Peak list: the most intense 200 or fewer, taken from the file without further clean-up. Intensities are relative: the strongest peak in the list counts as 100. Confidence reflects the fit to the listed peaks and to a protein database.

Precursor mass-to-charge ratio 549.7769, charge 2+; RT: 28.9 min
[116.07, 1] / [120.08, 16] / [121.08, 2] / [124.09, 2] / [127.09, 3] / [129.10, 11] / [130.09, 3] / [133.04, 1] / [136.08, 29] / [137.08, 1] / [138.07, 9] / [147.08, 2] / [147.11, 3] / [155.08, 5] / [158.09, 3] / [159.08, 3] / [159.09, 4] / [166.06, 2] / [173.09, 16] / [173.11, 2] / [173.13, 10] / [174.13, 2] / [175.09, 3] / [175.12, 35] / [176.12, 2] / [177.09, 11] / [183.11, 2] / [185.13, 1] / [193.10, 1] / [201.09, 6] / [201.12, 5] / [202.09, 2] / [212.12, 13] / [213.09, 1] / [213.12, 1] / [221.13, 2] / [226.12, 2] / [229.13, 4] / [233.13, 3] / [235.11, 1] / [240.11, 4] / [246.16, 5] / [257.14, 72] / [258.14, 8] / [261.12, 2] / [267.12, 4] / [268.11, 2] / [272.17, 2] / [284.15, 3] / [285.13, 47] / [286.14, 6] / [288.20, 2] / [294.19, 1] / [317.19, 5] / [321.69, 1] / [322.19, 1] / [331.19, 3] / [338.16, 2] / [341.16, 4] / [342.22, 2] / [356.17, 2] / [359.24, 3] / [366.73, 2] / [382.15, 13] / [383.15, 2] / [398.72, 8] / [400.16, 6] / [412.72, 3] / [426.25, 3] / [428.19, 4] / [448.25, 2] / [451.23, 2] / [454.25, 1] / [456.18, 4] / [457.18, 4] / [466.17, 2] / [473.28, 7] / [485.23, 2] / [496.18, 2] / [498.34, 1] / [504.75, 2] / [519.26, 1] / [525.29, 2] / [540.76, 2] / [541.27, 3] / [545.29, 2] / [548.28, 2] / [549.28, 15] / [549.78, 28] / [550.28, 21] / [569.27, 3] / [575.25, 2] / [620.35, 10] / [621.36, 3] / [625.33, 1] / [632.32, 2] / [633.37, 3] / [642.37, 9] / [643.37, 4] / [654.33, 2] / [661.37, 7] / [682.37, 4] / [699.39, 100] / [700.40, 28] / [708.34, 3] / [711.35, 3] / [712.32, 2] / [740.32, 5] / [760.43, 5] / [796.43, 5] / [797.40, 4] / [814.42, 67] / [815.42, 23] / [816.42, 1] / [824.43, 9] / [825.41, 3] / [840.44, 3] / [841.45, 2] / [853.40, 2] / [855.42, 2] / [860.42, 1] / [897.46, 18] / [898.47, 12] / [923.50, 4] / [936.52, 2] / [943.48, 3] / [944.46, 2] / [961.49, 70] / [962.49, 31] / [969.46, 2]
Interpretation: HFDGPWIAR
Confidence in the match: 99%
Close rivals: -
Mods: none
Formula: C52H71N15O12
Theoretical neutral mass: 1097.5407 Da
Precursor mass error: -1.3 ppm
Measured neutral mass: 1097.539 Da
Fragment ions: F immonium at 120.08, F immonium 13C at 121.08, GP-CO internal at 127.09, GP internal at 155.08, y1-NH3 at 158.09, W immonium at 159.09, y1 at 175.12, y1 13C at 176.12, IA internal at 185.13, y2-NH3 at 229.13, y2 at 246.16, a2 at 257.14, a2 13C at 258.14, b2 at 285.13, b2 13C at 286.14, GPW internal at 341.16, y3 at 359.24, b3-H2O at 382.15, b3-H2O 13C at 383.15, b3 at 400.16, GPWI internal at 454.25, prec^2 at 549.78, prec^2 13C at 550.28, y5 at 642.37, y5 13C at 643.37, y6-NH3 at 682.37, y6 at 699.39, y6 13C at 700.40, a6 at 712.32, b6 at 740.32, y7-NH3 at 797.40, y7 at 814.42, y7 13C at 815.42, a7 at 825.41, b7 at 853.40, y8-H2O at 943.48, y8-NH3 at 944.46, y8 at 961.49, y8 13C at 962.49

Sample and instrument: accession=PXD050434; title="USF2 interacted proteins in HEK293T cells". Taxonomy: Homo sapiens. Recorded for this sample: strain: HEK293T; material: cells; genotype: overexpression of GFP-USF2; treatment: GFP-Trap pull-down (bait GFP-USF2); extract: GFP-Trap eluate. For digestion, trypsin was used. Fragmentation by HCD; spectra measured on Orbitrap Exploris 240.